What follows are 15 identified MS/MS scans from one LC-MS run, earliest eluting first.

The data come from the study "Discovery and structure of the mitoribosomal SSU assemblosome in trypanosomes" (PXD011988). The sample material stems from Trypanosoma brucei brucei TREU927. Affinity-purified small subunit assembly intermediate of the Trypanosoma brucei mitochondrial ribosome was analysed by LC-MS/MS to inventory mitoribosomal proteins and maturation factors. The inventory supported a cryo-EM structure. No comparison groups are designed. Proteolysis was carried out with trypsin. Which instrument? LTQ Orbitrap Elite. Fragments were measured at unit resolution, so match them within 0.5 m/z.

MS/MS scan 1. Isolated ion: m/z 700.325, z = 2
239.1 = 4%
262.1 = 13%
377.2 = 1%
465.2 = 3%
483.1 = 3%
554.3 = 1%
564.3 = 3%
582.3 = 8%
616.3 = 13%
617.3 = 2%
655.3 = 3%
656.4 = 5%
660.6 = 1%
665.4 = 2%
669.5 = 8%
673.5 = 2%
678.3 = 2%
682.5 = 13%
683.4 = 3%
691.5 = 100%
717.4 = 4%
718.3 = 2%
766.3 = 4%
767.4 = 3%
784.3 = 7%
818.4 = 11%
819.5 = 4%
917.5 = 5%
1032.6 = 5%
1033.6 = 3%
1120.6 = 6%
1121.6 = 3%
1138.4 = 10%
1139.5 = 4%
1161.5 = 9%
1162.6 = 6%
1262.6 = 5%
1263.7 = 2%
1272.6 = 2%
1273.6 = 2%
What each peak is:
239.1  b2
262.1  y2
377.2  y3
465.2  b4-H2O
483.1  b4
554.3  a5
564.3  b5-H2O
582.3  b5
616.3  y6
617.3  y6 M+1
655.3  a6
665.4  b6-H2O
691.5  p-H2O(2+)
717.4  y7
718.3  y7 M+1
766.3  b7-H2O
784.3  b7
818.4  y8
819.5  y8 M+1
917.5  y9
1032.6  y10
1033.6  y10 M+1
1120.6  b11-H2O
1121.6  b11-H2O M+1
1138.4  b11
1139.5  b11 M+1
1161.5  y11
1162.6  y11 M+1
1262.6  y12
1263.7  y12 M+1
Assignment: HTEDVTTPAADSR
Conf.: 99%
Bonds covered: 9 of 12; Protein match: Uncharacterized protein (Tb11.55.0016, Q386Z1); Observed mass: 1398.635 Da; Order not shown by the fragments: P8-A10, S12-R13

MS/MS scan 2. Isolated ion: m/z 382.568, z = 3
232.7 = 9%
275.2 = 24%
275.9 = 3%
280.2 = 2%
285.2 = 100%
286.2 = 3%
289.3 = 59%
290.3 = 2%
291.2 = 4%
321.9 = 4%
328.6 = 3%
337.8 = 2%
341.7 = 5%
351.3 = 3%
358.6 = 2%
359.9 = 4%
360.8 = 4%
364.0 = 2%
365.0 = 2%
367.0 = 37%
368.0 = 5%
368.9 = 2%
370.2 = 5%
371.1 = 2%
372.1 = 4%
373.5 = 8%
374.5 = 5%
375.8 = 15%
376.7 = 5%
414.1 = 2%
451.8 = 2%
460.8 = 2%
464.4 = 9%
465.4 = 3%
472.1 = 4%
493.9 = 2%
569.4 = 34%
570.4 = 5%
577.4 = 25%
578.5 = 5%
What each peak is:
232.7  b4(2+)
285.2  y5(2+)
289.3  b5(2+)
351.3  b3
464.4  b4
465.4  b4 M+1
569.4  y5
570.4  y5 M+1
577.4  b5
578.5  b5 M+1
Assignment: RGHLLPSLPR
Conf.: 90%
Bonds covered: 3 of 9; Protein match: Mitochondrial SSU ribosomal protein (Tb11.02.0130, Q386Q7); Observed mass: 1144.682 Da; Order not shown by the fragments: R1-H3, P6-R10

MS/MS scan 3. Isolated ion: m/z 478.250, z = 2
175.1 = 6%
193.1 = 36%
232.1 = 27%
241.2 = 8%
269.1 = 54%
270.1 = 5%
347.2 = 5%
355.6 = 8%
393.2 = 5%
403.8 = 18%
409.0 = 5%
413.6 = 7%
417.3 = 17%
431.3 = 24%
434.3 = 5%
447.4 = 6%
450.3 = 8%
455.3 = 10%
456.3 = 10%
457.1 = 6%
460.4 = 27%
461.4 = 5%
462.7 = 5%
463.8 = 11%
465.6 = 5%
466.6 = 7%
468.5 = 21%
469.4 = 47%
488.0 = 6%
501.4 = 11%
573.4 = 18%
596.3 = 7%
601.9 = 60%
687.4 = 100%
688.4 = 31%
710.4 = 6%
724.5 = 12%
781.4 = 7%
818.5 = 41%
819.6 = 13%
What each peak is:
175.1  y1
241.2  a2
269.1  b2
455.3  b3
469.4  p-H2O(2+)
501.4  y4
687.4  y5
688.4  y5 M+1
781.4  b6
818.5  y6
819.6  y6 M+1
Assignment: HMWNLVR
Conf.: 95%
Bonds covered: 4 of 6; Protein match: Uncharacterized protein (Tb11.01.1840, Q383S1); Observed mass: 954.485 Da; Order not shown by the fragments: N4-V6

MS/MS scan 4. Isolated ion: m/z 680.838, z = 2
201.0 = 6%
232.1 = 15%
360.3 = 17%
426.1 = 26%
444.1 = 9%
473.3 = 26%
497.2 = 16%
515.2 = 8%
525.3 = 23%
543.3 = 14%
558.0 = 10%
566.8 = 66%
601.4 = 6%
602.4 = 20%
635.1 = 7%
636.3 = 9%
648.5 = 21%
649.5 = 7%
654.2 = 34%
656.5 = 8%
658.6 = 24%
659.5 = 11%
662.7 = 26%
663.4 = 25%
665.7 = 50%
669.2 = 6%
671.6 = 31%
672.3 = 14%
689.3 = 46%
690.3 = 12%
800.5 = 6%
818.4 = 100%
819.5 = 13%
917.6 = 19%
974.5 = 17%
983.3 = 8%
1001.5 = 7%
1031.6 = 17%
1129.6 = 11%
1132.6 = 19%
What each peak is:
201.0  a2
232.1  y2
360.3  y3
426.1  b5-H2O
444.1  b5
473.3  y4
525.3  b6-H2O
543.3  b6
558.0  y11-H2O(2+)
566.8  y11(2+)
602.4  y5
671.6  p-H2O(2+)
689.3  y6
690.3  y6 M+1
800.5  y7-H2O
818.4  y7
819.5  y7 M+1
917.6  y8
974.5  y9
1001.5  b10
1031.6  y10
1129.6  b11
1132.6  y11
Assignment: EVTGGVESELQGR
Conf.: 99%
Bonds covered: 10 of 12; Protein match: Uncharacterized protein (Tb09.160.2250, Q38FG8); Observed mass: 1359.661 Da; Order not shown by the fragments: E1-V2, G12-R13

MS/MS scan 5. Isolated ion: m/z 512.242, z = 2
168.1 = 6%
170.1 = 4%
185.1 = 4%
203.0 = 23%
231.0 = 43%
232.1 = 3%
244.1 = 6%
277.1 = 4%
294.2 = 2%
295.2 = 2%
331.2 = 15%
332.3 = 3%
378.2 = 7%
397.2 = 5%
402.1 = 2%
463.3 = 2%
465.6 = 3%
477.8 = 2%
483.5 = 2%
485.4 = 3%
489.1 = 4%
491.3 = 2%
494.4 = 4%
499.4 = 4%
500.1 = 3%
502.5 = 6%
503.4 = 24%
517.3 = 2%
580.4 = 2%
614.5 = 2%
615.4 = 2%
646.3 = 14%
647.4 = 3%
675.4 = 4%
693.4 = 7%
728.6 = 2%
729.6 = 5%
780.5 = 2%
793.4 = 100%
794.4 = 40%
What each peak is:
203.0  a2
231.0  b2
244.1  y2
331.2  y3
378.2  b3
397.2  y6(2+)
503.4  p-H2O(2+)
517.3  y4
646.3  y5
647.4  y5 M+1
675.4  b5-H2O
693.4  b5
793.4  y6
794.4  y6 M+1
Assignment: TEFEWSPK
Conf.: 99%
Bonds covered: 5 of 7; Protein match: 30S ribosomal protein S8, putative (Tb10.389.0130, Q388R7); Observed mass: 1022.469 Da; Order not shown by the fragments: T1-E2, P7-K8

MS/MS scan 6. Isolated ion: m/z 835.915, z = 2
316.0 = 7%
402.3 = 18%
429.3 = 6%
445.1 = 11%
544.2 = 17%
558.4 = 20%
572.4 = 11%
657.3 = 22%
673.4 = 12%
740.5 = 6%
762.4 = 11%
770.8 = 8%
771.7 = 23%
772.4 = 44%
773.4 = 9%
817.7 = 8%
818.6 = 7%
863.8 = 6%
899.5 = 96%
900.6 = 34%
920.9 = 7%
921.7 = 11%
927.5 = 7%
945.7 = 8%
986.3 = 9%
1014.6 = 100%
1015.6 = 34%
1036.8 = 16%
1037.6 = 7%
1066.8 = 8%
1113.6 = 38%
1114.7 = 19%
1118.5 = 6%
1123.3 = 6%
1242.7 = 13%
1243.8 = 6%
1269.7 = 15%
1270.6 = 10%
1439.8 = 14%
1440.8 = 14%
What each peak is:
402.3  y4
429.3  b4
558.4  b5
572.4  y6
657.3  b6
673.4  y7
772.4  b7
773.4  b7 M+1
899.5  y9
900.6  y9 M+1
1014.6  y10
1015.6  y10 M+1
1113.6  y11
1114.7  y11 M+1
1242.7  y12
1243.8  y12 M+1
1269.7  b12
1270.6  b12 M+1
1439.8  b14
1440.8  b14 M+1
Assignment: IDEAEVDPETGIAVGR
Conf.: 99%
Bonds covered: 8 of 15; Protein match: Ribosomal protein S9 (Tb08.28F14.630, Q57W62); Observed mass: 1669.815 Da; Order not shown by the fragments: I1-A4, P8-E9, G11-I12, A13-V14, G15-R16

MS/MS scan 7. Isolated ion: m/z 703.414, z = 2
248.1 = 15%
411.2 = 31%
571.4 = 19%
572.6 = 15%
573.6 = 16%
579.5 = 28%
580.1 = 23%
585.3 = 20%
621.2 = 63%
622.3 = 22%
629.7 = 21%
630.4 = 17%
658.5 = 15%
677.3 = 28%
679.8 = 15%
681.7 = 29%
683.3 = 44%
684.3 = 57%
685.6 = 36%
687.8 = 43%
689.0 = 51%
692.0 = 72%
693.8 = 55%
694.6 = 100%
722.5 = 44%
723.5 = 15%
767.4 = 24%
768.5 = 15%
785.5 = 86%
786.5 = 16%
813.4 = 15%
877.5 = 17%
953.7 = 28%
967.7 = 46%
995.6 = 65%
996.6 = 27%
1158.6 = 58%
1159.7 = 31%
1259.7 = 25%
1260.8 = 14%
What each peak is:
248.1  y2
411.2  y3
571.4  b5
580.1  b10(2+)
621.2  y5
622.3  y5 M+1
684.3  b6
694.6  p-H2O(2+)
722.5  y6
723.5  y6 M+1
767.4  b7-H2O
768.5  b7-H2O M+1
785.5  b7
786.5  b7 M+1
995.6  b9
996.6  b9 M+1
1158.6  b10
1159.7  b10 M+1
1259.7  b11
1260.8  b11 M+1
Assignment: RGLPFITPLYTK
Conf.: 99%
Bonds covered: 6 of 11; Protein match: Uncharacterized protein (Tb08.5H5.480, Q57UJ2); Observed mass: 1404.813 Da; Order not shown by the fragments: R1-F5, P8-L9

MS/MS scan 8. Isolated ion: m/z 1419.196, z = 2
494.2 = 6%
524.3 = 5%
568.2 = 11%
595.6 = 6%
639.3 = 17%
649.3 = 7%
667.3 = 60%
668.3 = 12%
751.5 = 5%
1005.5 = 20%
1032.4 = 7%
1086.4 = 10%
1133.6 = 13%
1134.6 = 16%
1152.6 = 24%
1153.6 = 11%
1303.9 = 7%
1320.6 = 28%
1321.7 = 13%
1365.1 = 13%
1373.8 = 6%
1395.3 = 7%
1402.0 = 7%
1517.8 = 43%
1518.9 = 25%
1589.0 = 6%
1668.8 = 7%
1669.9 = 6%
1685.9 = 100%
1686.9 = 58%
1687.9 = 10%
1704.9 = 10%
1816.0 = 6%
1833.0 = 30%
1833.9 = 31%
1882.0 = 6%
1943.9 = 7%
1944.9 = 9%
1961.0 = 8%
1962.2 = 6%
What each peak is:
494.2  b5-NH3
568.2  b6
639.3  a7
649.3  b7-H2O
667.3  b7
668.3  b7 M+1
1005.5  b10
1032.4  y9
1086.4  y20(2+)
1133.6  y10
1134.6  b11-H2O
1152.6  b11
1153.6  b11 M+1
1320.6  b13
1321.7  b13 M+1
1517.8  y14
1518.9  y14 M+1
1589.0  y15
1668.8  y16-NH3
1669.9  y16-NH3 M+1
1685.9  y16
1686.9  y16 M+1
1704.9  b17
1816.0  y17-NH3
1833.0  y17
1833.9  y17 M+1
1943.9  y18-NH3
1944.9  y18-NH3 M+1
1961.0  y18
Assignment: HC(cam)AAAGVPLQFPAPSSITNSNC(cam)LATPR
Conf.: 90%
Bonds covered: 9 of 26; Protein match: Uncharacterized protein (Tb10.61.0460, Q387T1); Observed mass: 2836.377 Da; Order not shown by the fragments: H1-G6, P8-L9, P14-I17, N19-R27

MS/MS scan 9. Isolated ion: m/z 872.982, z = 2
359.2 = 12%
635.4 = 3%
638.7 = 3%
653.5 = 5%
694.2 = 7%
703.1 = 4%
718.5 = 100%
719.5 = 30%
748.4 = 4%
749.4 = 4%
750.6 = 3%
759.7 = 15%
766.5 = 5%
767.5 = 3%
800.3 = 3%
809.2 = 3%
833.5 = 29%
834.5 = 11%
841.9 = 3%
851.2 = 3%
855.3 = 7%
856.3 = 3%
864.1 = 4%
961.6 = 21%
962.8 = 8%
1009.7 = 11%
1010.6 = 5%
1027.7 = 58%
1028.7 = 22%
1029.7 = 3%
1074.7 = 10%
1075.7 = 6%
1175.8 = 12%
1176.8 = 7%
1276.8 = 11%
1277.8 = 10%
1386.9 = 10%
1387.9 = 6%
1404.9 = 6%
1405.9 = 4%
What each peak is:
359.2  y3
653.5  b7-H2O
703.1  y12(2+)
718.5  y6
719.5  y6 M+1
759.7  y13(2+)
766.5  b8-H2O
809.2  y14(2+)
833.5  y7
834.5  y7 M+1
864.1  p-H2O(2+)
961.6  y8
962.8  y8 M+1
1009.7  b10-H2O
1027.7  b10
1028.7  b10 M+1
1074.7  y9
1075.7  y9 M+1
1175.8  y10
1176.8  y10 M+1
1276.8  y11
1277.8  y11 M+1
1386.9  b13
1404.9  y12
1405.9  y12 M+1
Assignment: AGVIQTTLKDPFDALR
Conf.: 99%
Bonds covered: 10 of 15; Protein match: Uncharacterized protein (Tb11.47.0024, Q387C7); Observed mass: 1743.949 Da; Order not shown by the fragments: A1-G2, P11-D13, A14-R16

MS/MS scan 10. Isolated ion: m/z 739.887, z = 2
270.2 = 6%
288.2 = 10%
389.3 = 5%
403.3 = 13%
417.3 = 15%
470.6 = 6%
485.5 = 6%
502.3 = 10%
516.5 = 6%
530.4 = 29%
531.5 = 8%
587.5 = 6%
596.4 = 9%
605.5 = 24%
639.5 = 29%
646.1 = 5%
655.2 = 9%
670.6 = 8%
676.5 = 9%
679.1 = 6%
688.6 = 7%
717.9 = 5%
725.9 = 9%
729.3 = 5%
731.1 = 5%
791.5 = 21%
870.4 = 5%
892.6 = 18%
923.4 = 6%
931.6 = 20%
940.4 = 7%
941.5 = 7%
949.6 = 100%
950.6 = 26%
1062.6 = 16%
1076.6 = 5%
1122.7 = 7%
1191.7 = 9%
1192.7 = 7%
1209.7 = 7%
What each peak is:
270.2  b3
288.2  y2
389.3  a4
403.3  y3
417.3  b4
502.3  a5
516.5  y4
530.4  b5
531.5  b5 M+1
587.5  b6
596.4  y10-H2O(2+)
605.5  y10(2+)
646.1  y11-H2O(2+)
655.2  y11(2+)
670.6  b7-H2O
676.5  y5
688.6  b7
731.1  p-H2O(2+)
791.5  y6
892.6  y7
931.6  y8-H2O
949.6  y8
950.6  y8 M+1
1062.6  y9
1076.6  b10
1191.7  b11
1209.7  y10
Assignment: GIVFLGTDC(cam)IDIR
Conf.: 99%
Bonds covered: 10 of 12; Protein match: Uncharacterized protein (Tb08.5H5.480, Q57UJ2); Observed mass: 1477.759 Da; Order not shown by the fragments: G1-I2, I12-R13

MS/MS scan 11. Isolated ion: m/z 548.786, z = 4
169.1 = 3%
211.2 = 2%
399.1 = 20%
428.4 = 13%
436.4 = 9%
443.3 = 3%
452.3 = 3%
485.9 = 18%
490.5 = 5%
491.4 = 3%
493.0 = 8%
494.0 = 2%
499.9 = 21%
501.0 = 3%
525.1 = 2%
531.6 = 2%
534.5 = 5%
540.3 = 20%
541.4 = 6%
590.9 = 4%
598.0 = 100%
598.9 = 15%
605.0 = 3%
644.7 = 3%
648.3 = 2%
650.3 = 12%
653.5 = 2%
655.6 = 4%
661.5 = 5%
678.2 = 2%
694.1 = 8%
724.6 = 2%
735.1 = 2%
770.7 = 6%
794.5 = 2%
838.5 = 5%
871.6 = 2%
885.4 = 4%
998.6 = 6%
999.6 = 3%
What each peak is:
399.1  y10(3+)
436.4  y7(2+)
443.3  y3
493.0  y8(2+)
499.9  b8(2+)
540.3  y4
541.4  y4 M+1
598.0  y10(2+)
605.0  b10(2+)
650.3  y16(3+)
653.5  y5
661.5  b11(2+)
678.2  y11(2+)
724.6  y6
770.7  b13(2+)
838.5  b7
871.6  y7
998.6  b8
999.6  b8 M+1
Assignment: LMEHVDLC(cam)PLLFAIPHMR
Conf.: 99%
Bonds covered: 9 of 17; Protein match: Uncharacterized protein (Tb08.28L1.320, Q57YY3); Observed mass: 2191.115 Da; Order not shown by the fragments: L1-M2, E3-L7, P9-L10, H16-R18

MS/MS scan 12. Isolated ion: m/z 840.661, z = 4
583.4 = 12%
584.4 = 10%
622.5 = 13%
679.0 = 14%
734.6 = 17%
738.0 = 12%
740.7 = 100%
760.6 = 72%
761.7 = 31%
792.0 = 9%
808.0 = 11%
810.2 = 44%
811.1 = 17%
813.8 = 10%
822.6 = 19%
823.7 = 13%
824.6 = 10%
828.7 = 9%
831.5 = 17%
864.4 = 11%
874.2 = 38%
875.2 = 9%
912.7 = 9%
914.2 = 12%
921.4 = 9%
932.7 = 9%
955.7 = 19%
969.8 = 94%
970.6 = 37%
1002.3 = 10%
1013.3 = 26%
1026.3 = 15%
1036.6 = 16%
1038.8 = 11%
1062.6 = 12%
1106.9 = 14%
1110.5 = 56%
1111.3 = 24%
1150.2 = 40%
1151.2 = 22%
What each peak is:
622.5  y11(2+)
734.6  b6
738.0  y19(3+)
760.6  y13(2+)
810.2  y14(2+)
874.2  y16(2+)
921.4  b16(2+) or a8
955.7  y17(2+)
1013.3  y18(2+)
1062.6  b9
Assignment: KYESILSQLSWDYGAVYIPLHAQC(cam)TDSSK
Conf.: 90%
Bonds covered: 9 of 28; Protein match: AB hydrolase-1 domain-containing protein (Tb07.15M23.630, Q57Y49); Observed mass: 3358.615 Da; Order not shown by the fragments: K1-L6, S7-L9, G14-A15, Y17-I18, P19-K29

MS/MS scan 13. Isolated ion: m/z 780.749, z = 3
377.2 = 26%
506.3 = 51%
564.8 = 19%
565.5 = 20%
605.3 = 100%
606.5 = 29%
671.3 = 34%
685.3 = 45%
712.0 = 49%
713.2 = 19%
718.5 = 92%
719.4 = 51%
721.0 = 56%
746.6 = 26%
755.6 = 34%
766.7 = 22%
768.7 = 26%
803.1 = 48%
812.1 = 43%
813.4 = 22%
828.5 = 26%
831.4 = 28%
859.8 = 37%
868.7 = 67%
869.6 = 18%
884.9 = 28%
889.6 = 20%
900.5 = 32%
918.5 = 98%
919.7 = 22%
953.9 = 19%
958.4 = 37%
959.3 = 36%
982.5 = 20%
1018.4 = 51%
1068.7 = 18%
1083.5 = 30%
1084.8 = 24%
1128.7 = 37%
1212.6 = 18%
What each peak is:
377.2  y3
506.3  y4
564.8  y10(2+)
605.3  y5
606.5  y5 M+1
712.0  b14(2+)
718.5  y6
719.4  y6 M+1
721.0  y14(2+)
746.6  b15-H2O(2+)
755.6  b15(2+)
803.1  b16-H2O(2+)
812.1  b16(2+)
813.4  b7
831.4  y7
868.7  b17(2+)
900.5  b8
918.5  y8
919.7  y8 M+1
982.5  b19(2+)
1018.4  b20(2+)
1068.7  b10
1083.5  b21(2+)
1128.7  y10
1212.6  b12
Assignment: LEDRGELSPASGPLSLLVEAMR
Conf.: 99%
Bonds covered: 12 of 21; Protein match: Uncharacterized protein (Tb06.4M18.830, Q584R8); Observed mass: 2339.225 Da; Order not shown by the fragments: L1-L7, P9-A10, S11-G12, P13-L14

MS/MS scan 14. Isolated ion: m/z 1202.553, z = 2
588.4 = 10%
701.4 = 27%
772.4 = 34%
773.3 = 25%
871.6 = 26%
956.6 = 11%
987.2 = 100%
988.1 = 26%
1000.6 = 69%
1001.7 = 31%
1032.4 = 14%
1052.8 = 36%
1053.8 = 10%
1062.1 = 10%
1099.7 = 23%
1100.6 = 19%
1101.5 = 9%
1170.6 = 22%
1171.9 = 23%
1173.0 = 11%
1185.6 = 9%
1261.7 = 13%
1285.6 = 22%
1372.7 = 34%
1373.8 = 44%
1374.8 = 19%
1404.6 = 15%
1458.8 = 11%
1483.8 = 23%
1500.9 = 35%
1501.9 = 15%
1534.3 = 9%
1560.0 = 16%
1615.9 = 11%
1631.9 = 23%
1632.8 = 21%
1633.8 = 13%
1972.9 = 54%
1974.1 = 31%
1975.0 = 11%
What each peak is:
588.4  y5
701.4  y6
772.4  y7
773.3  b7
871.6  y8
987.2  y18(2+)
1000.6  y9
1001.7  y9 M+1
1032.4  b9
1052.8  y19(2+)
1099.7  y10
1100.6  y10 M+1
1170.6  y11
1285.6  y12
1372.7  y13
1404.6  b13
1483.8  y14-NH3
1500.9  y14
1501.9  y14 M+1
1631.9  y15
1632.8  y15 M+1
1972.9  y18
1974.1  y18 M+1
Assignment: NADMPEDMQSDAVEVALQALEK
Conf.: 99%
Bonds covered: 13 of 21; Protein match: Dynein light chain (Tb11.0845, Q4FKD8); Observed mass: 2403.091 Da; Order not shown by the fragments: N1-D3, P5-D7, Q18-K22

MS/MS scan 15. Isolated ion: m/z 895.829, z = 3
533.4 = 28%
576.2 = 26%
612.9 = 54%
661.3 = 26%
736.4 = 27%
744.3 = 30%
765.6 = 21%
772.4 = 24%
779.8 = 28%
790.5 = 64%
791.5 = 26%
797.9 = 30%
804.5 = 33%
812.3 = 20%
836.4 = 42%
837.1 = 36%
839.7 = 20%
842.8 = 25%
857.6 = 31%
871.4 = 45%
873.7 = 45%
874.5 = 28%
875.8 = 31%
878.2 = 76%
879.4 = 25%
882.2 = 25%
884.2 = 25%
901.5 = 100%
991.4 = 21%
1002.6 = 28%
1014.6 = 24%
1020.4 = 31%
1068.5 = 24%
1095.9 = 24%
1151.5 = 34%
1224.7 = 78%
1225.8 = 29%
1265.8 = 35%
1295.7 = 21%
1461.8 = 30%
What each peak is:
533.4  y4
612.9  y11(2+)
804.5  y7
836.4  b15(2+)
884.2  b16-H2O(2+)
901.5  y8
1014.6  y9
1224.7  y11
1225.8  y11 M+1
1295.7  y12
1461.8  b13
Assignment: EKLPVYTDFALIAPLLPATVC(cam)PTR
Conf.: 90%
Bonds covered: 6 of 23; Protein match: Uncharacterized protein (Tb10.70.6170, Q38C69); Observed mass: 2684.465 Da; Order not shown by the fragments: E1-I12, P14-L15, A18-V20, C21-R24